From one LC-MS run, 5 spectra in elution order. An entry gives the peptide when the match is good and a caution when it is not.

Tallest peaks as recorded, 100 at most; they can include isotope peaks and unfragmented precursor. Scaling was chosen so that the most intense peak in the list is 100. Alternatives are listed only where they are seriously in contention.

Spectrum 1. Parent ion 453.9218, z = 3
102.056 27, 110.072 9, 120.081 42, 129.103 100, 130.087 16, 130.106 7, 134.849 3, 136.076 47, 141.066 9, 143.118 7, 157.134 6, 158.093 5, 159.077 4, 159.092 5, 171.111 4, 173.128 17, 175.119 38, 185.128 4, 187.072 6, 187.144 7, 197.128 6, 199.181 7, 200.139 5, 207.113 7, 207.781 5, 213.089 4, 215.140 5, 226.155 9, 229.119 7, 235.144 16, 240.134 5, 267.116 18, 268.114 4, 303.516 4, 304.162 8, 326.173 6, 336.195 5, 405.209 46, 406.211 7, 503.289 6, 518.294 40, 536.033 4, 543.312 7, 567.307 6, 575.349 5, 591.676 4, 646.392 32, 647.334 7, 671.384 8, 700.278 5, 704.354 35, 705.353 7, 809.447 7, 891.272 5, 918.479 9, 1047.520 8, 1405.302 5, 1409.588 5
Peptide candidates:
* LAKETLGELTER [secure]
Intensity explained: 34% | Bonds covered: 10 of 11 | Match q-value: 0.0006 | Residues the ladder does not order: L1-A2
Ion assignments: 175.119 y1; 304.162 y2; 405.209 y3; 518.294 y4; 647.334 y5; 704.354 y6; 918.479 y8; 1047.520 y9; 185.128 b2; 543.312 b5; 158.093 y1-NH3; 157.134 a2; 102.056 E immonium; 406.211 y3 isotope; 705.353 y6 isotope

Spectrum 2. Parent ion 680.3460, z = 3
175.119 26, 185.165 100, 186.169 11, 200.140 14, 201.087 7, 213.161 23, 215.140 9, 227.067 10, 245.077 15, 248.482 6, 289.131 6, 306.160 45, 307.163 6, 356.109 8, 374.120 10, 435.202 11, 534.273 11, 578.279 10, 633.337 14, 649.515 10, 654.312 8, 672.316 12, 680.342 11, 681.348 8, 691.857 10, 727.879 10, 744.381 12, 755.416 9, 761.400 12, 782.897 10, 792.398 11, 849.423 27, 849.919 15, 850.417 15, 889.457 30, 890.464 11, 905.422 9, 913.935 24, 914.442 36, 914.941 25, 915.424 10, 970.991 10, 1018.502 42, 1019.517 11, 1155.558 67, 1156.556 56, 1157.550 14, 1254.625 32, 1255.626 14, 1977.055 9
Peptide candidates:
* VLEDEAKVHEQQVVEMR [secure]
Intensity explained: 87% | Bonds covered: 13 of 16 | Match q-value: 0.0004 | Residues the ladder does not order: V1-L2, D4-A6
Ion assignments: 175.119 y1; 306.160 y2; 435.202 y3; 534.273 y4; 633.337 y5; 761.400 y6; 889.457 y7; 1018.502 y8; 1155.558 y9; 578.279 y9^2+; 1254.625 y10; 691.857 y11^2+; 849.423 y14^2+; 913.935 y15^2+; 213.161 b2; 289.131 y2-NH3; 744.381 y6-NH3; 782.897 y13-H2O^2+; 905.422 y15-NH3^2+; 185.165 a2; 680.342 precursor^3+; 200.140 int. AK; 201.087 int. EA; 227.067 int. ED-H2O; 245.077 int. ED; 356.109 int. EDE-H2O; 374.120 int. EDE; 186.169 a2 isotope; 307.163 y2 isotope; 849.919 y14^2+ isotope; 850.417 y14^2+ 2nd isotope; 890.464 y7 isotope; 914.442 y15^2+ isotope; 914.941 y15^2+ 2nd isotope; 1156.556 y9 isotope; 1157.550 y9 2nd isotope; 1255.626 y10 isotope

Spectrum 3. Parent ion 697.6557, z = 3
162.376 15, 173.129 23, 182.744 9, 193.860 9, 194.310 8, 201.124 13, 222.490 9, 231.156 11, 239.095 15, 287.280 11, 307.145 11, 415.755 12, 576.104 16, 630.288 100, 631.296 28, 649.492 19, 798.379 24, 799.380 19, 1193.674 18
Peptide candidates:
* SIVC[Carbamidomethyl]EKDGEFQPAPPEC[Carbamidomethyl]K [uncertain]
Ion assignments: 307.145 y2; 630.288 y5; 798.379 y7; 201.124 b2; 173.129 a2; 631.296 y5 isotope; 799.380 y7 isotope

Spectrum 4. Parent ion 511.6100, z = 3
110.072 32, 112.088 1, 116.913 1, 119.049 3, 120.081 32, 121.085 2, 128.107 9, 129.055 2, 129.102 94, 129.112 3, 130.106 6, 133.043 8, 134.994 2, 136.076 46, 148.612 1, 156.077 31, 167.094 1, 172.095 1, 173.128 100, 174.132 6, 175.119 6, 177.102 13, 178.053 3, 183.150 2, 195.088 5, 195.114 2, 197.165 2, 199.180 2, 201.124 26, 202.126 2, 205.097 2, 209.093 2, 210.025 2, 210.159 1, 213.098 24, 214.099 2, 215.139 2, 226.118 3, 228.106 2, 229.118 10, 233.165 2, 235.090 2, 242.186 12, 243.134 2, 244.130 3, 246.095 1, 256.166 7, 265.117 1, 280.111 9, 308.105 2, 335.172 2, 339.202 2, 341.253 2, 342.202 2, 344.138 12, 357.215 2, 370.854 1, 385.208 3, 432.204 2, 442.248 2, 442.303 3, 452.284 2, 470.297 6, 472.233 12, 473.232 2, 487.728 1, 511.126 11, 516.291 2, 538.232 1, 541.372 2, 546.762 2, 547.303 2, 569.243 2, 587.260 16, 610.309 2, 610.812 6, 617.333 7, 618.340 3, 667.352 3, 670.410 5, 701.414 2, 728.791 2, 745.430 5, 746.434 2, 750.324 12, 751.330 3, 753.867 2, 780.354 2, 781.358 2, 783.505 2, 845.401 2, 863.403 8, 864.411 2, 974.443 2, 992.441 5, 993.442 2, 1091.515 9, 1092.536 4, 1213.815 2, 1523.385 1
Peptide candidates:
* SIIKVELYDKMGH [secure]
Intensity explained: 59% | Bonds covered: 11 of 12 | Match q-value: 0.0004 | Species: Salmo salar | Residues the ladder does not order: S1-I2
Ion assignments: 156.077 y1; 213.098 y2; 344.138 y3; 472.233 y4; 587.260 y5; 750.324 y6; 863.403 y7; 432.204 y7^2+; 992.441 y8; 1091.515 y9; 610.309 y10^2+; 201.124 b2; 442.303 b4; 541.372 b5; 670.410 b6; 783.505 b7; 195.088 y2-H2O; 228.106 y4-NH3^2+; 569.243 y5-H2O; 845.401 y7-H2O; 974.443 y8-H2O; 487.728 y8-H2O^2+; 173.128 a2; 215.139 int. EL-CO; 229.118 int. VE; 242.186 int. IK; 243.134 int. EL; 244.130 int. DK; 339.202 int. KVE-H2O; 341.253 int. IKV; 342.202 int. VEL; 357.215 int. KVE; 470.297 int. IKVE; 538.232 int. YDKM; 110.072 H immonium; 136.076 Y immonium; 174.132 a2 isotope; 202.126 b2 isotope; 214.099 y2 isotope; 473.232 y4 isotope; 751.330 y6 isotope; 864.411 y7 isotope; 993.442 y8 isotope

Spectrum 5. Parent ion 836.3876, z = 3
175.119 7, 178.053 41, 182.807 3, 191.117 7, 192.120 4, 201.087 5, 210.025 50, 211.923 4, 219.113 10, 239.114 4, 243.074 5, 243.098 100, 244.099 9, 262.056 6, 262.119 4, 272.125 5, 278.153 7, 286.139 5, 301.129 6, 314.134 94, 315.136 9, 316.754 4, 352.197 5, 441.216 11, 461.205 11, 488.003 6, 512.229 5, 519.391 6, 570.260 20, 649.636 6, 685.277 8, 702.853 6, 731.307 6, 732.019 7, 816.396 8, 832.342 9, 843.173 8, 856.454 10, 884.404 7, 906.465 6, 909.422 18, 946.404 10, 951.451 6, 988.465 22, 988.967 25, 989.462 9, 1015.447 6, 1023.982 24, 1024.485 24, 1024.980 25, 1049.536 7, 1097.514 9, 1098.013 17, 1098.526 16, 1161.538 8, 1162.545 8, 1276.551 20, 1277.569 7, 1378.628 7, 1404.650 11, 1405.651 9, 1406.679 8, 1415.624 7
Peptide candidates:
* [Acetyl]-AEAFAGTWNLKDSKNFDEYMK [secure]
Intensity explained: 69% | Bonds covered: 15 of 20 | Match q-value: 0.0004 | Species: Salmo salar | Residues the ladder does not order: A1-E2, G6-T7, N9-L10, S13-K14, M20-K21
Ion assignments: 278.153 y2; 441.216 y3; 570.260 y4; 685.277 y5; 832.342 y6; 946.404 y7; 1161.538 y9; 1276.551 y10; 1404.650 y11; 816.396 y13^2+; 909.422 y14^2+; 988.465 y16^2+; 1023.982 y17^2+; 1097.514 y18^2+; 732.019 y18^3+; 243.098 b2; 314.134 b3; 461.205 b4; 951.451 y15-NH3^2+; 286.139 a3; 191.117 int. AF-CO; 201.087 int. EA; 219.113 int. AF; 262.119 int. NF; 301.129 int. WN; 244.099 b2 isotope; 315.136 b3 isotope; 988.967 y16^2+ isotope; 989.462 y16^2+ 2nd isotope; 1024.485 y17^2+ isotope; 1024.980 y17^2+ 2nd isotope; 1098.013 y18^2+ isotope; 1162.545 y9 isotope; 1405.651 y11 isotope

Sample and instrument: Sample species: Salmo salar. The study tested how diets with graded levels of black soldier fly larvae meal or paste, replacing part of the protein of a fishmeal and plant protein control diet, affect gut health, immune response and the skin mucus proteome of pre-smolt Atlantic salmon. Seven diets (two controls, three larvae meal levels, two larvae paste levels) were fed to triplicate tanks for seven weeks, and skin mucus from three fish per diet was analysed by label-free proteomics. Skin mucus soluble protein (20 µg in PBS, pH 8 with ammonium bicarbonate) digested with trypsin overnight; nanoLC (Ultimate 3000) coupled to Q Exactive LC-MS/MS; MaxQuant label-free (MaxLFQ) quantification against salmon proteome. Experimental condition: material: skin mucus; time: 7 weeks of feeding. The protease here was trypsin. The fragmentation method was HCD, and the measurements were made on Q Exactive.